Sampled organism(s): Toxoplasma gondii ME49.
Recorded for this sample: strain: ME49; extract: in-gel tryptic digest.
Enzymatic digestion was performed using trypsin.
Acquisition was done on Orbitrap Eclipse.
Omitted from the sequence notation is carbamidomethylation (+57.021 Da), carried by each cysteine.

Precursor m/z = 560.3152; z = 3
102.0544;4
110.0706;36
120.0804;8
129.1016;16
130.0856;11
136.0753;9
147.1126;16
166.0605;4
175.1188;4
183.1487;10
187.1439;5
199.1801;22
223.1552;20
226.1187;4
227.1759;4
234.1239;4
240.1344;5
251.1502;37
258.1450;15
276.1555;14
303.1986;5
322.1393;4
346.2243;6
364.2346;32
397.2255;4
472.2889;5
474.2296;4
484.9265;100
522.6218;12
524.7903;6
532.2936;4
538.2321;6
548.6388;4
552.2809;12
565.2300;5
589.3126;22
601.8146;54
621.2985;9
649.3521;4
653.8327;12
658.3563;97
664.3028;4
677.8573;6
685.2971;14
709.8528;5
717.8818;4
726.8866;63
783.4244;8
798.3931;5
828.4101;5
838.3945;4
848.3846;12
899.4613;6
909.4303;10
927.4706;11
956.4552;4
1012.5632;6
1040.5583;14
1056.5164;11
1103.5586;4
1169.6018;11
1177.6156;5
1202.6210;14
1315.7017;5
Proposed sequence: LLHLVVRPSVCEEK [99%]
PTMs: only the fixed ones | Elemental formula: C74H127N21O21S | Calculated mass: 1677.9236 Da | Mass error: +0.1 ppm | Share of listed intensity explained: 71% | Backbone bonds with an ion: 10 of 13 | From protein: Transmembrane protein (TGME49_312150, A0A125YW17) | Location: 365-378 | Taxon: Toxoplasma gondii | Measured neutral mass: 1677.924 Da | Order not shown by the fragments: V6-R7, P8-S9, C11-E12
Ion assignments: immonium E (102.0544) | immonium H (110.0706) | y1-H2O (129.1016) | y1-NH3 (130.0856) | y1 (147.1126) | a2 (199.1801) | internal LH-CO (223.1552) | b2 (227.1759) | internal LH (251.1502) | y2-H2O (258.1450) | y2 (276.1555) | b3-H2O (346.2243) | b3 (364.2346) | y12³⁺ (484.9265) | y13³⁺ (522.6218) | y9²⁺ (552.2809) | y4 (565.2300) | y10²⁺ (601.8146) | y11-H2O²⁺ (649.3521) | y11²⁺ (658.3563) | y5 (664.3028) | y12-H2O²⁺ (717.8818) | y12²⁺ (726.8866) | y13²⁺ (783.4244) | y7 (848.3846) | y9 (1103.5586) | y10 (1202.6210) | y11 (1315.7017)